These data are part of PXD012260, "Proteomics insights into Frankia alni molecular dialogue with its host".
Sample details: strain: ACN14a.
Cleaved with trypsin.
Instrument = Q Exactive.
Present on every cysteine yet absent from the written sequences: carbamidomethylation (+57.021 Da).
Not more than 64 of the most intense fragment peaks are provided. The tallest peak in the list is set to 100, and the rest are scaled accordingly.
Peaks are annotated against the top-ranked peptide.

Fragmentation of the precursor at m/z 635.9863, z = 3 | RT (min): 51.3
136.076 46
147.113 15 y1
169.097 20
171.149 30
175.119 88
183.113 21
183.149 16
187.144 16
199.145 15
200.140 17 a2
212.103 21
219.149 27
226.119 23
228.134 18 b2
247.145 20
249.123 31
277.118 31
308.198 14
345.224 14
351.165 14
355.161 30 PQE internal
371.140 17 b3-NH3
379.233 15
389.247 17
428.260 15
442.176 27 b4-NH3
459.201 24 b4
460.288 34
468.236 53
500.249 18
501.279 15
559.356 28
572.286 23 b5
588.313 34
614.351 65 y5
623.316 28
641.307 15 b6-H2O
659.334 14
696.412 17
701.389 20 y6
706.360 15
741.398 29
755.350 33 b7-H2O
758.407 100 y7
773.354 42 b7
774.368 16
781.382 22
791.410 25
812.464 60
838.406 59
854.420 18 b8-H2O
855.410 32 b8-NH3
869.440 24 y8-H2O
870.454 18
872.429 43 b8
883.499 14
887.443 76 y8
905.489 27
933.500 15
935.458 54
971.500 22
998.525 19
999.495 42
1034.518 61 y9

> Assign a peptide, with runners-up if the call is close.
QVCALSNVFEGSPQELK
P(correct): 99%
Next best: none